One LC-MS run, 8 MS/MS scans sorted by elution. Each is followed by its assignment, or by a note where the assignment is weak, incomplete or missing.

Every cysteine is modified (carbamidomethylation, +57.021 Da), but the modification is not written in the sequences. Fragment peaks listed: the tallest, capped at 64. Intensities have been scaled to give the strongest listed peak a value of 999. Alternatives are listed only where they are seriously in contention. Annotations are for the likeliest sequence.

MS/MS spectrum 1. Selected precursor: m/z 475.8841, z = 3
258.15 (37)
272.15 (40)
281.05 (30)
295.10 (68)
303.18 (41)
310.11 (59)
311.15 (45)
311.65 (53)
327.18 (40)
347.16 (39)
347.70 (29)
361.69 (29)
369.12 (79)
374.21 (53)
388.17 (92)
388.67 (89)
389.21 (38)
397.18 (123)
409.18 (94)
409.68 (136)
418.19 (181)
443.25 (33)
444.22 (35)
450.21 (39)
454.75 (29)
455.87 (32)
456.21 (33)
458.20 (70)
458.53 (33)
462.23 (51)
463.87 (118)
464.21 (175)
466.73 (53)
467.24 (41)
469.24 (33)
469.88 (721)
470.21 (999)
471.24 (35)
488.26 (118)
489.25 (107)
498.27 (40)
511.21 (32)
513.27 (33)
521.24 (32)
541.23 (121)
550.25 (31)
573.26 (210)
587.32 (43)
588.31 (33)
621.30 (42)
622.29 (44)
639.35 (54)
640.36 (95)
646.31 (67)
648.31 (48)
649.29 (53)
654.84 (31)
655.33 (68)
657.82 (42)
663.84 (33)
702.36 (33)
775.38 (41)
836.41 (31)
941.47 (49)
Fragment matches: no ion series assigned
Putative peptide: unknown

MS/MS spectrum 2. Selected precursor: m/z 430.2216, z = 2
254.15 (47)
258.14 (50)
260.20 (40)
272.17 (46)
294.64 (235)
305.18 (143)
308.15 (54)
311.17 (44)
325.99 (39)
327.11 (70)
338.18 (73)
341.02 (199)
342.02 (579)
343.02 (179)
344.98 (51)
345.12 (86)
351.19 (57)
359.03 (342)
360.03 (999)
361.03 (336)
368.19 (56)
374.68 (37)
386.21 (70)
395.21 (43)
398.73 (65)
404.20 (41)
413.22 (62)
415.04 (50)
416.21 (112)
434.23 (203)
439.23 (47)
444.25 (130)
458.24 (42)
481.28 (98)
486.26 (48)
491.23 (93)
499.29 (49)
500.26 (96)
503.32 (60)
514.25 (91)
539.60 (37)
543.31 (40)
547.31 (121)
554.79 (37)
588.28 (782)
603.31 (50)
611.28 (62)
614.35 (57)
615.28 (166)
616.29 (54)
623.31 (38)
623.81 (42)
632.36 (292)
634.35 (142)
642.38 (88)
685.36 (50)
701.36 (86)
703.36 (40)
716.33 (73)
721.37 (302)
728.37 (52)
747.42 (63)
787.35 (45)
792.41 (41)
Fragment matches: 254.15 b3-H2O, 294.64 y5 2+, 351.19 y6 2+, 404.20 y3, 491.23 y4, 588.28 y5, 701.36 y6
Putative peptide: SALPSCPK
Est. probability: 65%
Probably co-isolated: EKQIASSIESAK/3 at m/z 430.90, with 258.14 b2, 305.18 y3, 386.21 b3, 434.23 y4, 499.29 b4, 547.31 y5, 721.37 y7, 792.41 y8

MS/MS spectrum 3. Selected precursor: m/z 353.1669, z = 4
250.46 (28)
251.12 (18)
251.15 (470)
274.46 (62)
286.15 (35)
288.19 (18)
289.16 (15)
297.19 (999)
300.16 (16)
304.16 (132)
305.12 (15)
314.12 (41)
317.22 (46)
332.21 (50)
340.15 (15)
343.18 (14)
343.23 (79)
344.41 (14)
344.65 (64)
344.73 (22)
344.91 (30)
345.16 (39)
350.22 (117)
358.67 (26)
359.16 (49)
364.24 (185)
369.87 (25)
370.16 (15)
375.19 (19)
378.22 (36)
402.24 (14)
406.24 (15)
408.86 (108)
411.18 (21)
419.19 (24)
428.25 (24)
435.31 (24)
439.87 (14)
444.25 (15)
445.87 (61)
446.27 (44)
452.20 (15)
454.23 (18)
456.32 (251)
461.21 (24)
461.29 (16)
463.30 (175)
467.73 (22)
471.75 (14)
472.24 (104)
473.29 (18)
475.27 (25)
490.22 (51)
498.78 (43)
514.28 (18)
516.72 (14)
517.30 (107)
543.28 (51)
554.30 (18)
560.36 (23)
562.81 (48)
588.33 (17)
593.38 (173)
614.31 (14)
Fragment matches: no ion series assigned
Putative peptide: unknown
Part of the spectrum fits: KDDLAAEVAK/3 at m/z 353.86, with 317.22 y3, 359.16 b3, 472.24 b4, 517.30 y5, 543.28 b5, 614.31 b6

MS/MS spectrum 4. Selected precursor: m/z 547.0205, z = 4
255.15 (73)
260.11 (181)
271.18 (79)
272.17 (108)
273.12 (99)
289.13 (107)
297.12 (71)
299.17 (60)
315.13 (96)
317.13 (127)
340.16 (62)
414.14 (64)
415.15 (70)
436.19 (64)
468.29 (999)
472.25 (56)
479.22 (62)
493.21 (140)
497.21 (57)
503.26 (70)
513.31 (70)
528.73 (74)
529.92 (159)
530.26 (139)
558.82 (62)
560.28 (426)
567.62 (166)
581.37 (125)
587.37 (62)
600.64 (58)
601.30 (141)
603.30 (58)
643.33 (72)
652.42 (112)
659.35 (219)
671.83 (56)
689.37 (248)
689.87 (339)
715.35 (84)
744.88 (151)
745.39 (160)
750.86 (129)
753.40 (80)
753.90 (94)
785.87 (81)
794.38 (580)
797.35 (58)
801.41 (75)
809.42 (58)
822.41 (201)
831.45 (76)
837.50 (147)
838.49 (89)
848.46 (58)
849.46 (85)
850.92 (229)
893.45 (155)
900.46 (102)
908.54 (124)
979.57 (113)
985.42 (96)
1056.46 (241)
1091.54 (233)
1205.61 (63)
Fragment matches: no ion series assigned
Putative peptide: not identified
Part of the spectrum fits: MQSSSHAAGGAALPVPR/3 at m/z 546.28, with 260.11 b2, 272.17 y2, 468.29 y4, 581.37 y5, 652.42 y6, 979.57 y11, 985.42 b11, 1056.46 b12

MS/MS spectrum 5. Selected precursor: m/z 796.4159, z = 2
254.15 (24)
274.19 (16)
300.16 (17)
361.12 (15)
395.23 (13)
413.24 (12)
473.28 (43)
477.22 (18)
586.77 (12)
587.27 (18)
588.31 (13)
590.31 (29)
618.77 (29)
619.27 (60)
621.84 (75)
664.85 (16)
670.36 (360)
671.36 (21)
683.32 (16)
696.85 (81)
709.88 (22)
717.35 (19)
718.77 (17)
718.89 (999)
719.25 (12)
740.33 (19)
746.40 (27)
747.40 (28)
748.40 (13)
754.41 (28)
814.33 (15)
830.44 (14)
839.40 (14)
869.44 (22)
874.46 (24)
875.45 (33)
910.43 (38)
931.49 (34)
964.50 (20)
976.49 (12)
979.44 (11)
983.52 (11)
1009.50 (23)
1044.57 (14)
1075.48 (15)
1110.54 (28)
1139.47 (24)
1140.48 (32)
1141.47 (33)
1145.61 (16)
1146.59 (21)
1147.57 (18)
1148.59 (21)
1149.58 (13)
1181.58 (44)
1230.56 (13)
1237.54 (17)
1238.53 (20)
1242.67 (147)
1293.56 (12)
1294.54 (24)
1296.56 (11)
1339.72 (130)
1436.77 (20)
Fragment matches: no ion series assigned
Putative peptide: no confident match
Part of the spectrum fits: LVAEGEAQALVSAGNTGAGVLACAR/3 at m/z 795.74, with 413.24 b4, 477.22 y4, 590.31 y5, 746.40 y7, 869.44 b9, 874.46 y9

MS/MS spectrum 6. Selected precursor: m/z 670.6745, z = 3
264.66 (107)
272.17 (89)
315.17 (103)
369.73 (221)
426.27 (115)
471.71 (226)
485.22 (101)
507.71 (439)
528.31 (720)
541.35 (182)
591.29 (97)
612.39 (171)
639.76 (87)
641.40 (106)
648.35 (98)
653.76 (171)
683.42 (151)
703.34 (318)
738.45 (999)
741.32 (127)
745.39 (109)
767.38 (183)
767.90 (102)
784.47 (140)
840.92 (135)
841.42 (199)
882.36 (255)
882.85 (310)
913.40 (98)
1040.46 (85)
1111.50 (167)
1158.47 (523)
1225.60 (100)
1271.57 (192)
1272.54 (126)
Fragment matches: no ion series assigned
Putative peptide: not identified
Part of the spectrum fits: HFTPEELDAALTAAGLVPR/3 at m/z 670.02, with 272.17 y2, 541.35 y5, 683.42 y7, 741.32 b6, 784.47 y8, 1040.46 b9

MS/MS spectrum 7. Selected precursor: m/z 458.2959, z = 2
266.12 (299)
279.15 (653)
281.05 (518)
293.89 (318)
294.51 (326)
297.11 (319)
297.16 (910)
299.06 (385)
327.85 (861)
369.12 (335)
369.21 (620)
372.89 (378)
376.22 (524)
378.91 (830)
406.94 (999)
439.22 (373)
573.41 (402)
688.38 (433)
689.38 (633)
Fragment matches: no ion series assigned
Putative peptide: no peptide assigned

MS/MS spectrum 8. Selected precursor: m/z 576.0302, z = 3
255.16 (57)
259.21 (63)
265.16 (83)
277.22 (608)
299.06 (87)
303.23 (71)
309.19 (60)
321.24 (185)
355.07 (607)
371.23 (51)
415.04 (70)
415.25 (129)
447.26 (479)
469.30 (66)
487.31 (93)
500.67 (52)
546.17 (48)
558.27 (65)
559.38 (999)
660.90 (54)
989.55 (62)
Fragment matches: no ion series assigned
Putative peptide: unassigned

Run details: The biological source of the sample is Myxococcus xanthus DK 1622. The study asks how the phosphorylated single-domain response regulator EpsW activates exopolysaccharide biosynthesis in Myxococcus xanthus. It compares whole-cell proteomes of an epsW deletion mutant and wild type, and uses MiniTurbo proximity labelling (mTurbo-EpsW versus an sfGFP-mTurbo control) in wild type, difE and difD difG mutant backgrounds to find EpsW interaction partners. Sample conditions: strain: DK1622 background; material: cells. The digesting enzyme was trypsin. The measurements used Orbitrap Exploris 480 as the mass spectrometer and HCD for fragmentation.